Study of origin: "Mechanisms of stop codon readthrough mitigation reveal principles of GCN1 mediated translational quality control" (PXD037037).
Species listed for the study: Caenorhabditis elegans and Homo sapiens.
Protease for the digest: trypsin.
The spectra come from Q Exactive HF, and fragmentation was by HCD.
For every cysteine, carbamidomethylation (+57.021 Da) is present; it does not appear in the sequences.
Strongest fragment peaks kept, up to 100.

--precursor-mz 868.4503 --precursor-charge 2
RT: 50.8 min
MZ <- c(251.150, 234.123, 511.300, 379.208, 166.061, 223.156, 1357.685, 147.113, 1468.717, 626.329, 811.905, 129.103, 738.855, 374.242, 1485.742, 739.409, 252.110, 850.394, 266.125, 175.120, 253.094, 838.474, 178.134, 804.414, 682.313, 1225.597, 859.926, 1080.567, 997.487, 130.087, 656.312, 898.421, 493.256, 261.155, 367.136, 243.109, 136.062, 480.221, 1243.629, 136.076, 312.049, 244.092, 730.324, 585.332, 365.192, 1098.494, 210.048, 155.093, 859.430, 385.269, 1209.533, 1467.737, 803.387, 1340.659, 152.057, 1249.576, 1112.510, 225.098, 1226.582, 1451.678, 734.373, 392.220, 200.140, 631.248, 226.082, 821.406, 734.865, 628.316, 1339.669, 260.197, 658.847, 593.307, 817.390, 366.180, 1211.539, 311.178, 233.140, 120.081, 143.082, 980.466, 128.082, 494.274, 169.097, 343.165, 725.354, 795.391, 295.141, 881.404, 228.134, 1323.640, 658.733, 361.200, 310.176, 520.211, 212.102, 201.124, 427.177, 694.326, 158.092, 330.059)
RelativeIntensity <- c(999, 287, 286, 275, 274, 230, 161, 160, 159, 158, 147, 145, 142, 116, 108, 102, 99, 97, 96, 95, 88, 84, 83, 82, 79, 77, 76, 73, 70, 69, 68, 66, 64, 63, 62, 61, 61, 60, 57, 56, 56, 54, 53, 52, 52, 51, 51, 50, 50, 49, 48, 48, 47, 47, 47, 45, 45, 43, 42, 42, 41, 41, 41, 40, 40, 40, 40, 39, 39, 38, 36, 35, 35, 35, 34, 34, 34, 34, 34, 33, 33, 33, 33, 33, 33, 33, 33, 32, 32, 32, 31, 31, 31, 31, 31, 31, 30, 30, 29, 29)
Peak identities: 147.113 -> y1+ | 260.197 -> y2+ | 374.242 -> y3+ | 511.300 -> y4+ | 626.329 -> y5+ | 739.409 -> y6+ | 838.474 -> y7+ | 1080.567 -> y9+ | 1243.629 -> y10+ | 1357.685 -> y11+ | 1485.742 -> y12+ | 811.905 -> y13++ | 251.150 -> b2+ | 379.208 -> b3+ | 493.256 -> b4+ | 656.312 -> b5+ | 898.421 -> b7+ | 997.487 -> b8+ | 1225.597 -> b10+ | 738.855 -> b12++ | 795.391 -> b13++ | 129.103 -> y1-H2O+ | 130.087 -> y1-NH3+ | 494.274 -> y4-NH3+ | 1339.669 -> y11-H2O+ | 1340.659 -> y11-NH3+ | 1467.737 -> y12-H2O+ | 1468.717 -> y12-NH3+ | 734.373 -> y12-H2O++ | 734.865 -> y12-NH3++ | 803.387 -> y13-NH3++ | 233.140 -> b2-H2O+ | 361.200 -> b3-H2O+ | 881.404 -> b7-NH3+ | 980.466 -> b8-NH3+ | 223.156 -> a2+ | 628.316 -> a5+ | 859.430 -> prec-H2O++ | 859.926 -> prec-NH3++ | 200.140 -> int QV-CO | 225.098 -> int DH-CO | 228.134 -> int QV | 243.109 -> int QN | 252.110 -> int HN | 253.094 -> int DH | 266.125 -> int HQ | 365.192 -> int HNL | 366.180 -> int IDH | 367.136 -> int DHN | 480.221 -> int IDHN | 136.076 -> imm Y
Candidate peptides:
#1 LHQNYNQVIDHNLK (high)
Monoisotopic mass: 1734.8802 Da
Precursor mass error: +3.4 ppm
Bond coverage: 12 of 13
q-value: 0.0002
Source protein: Acetoacetyl-CoA synthetase (sur-5, Q21166)
Position in protein: 102-115
Organism: Caenorhabditis elegans
Residues the ladder does not order: N6-Q7